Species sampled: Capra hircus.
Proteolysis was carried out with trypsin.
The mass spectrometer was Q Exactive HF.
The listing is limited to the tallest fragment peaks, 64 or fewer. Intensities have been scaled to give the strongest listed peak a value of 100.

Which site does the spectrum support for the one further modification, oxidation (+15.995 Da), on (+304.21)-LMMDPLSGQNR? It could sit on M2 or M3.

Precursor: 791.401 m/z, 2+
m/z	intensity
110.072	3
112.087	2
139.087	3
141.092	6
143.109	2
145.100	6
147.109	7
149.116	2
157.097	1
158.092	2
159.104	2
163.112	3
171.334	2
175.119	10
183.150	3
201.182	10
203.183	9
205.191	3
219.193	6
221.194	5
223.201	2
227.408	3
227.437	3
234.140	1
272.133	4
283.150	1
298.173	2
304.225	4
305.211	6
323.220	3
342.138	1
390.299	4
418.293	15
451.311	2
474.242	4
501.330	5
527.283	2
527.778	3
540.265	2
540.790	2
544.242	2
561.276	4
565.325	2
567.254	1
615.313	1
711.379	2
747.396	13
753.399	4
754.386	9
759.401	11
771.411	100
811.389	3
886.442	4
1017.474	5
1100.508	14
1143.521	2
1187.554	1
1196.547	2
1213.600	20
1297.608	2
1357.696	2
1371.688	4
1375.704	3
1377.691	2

The site is M2, that is, (+304.21)-LM(+15.99)MDPLSGQNR. Fits M2, not M3: b2 at 565.325 and y9 at 1017.474.

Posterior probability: 98%
Fragment annotation:
175.119	y1 +R
474.242	y4 +GQN
561.276	y5 +S
771.411	y7 +PL
886.442	y8 +D
1017.474	y9 +M
418.293	b1 +(+304.21)-L
565.325	b2 +M(+15.99)
811.389	b4 +MD
158.092	y1-NH3
272.133	y2-NH3
544.242	y5-NH3
753.399	y7-H2O
754.386	y7-NH3
1100.508	y10-CH4SO
501.330	b2-CH4SO
747.396	b4-CH4SO
390.299	a1
759.401	prec-CH4SO++
298.173	int(PLS)
112.087	R-NH3 immonium
305.211	cleaved tag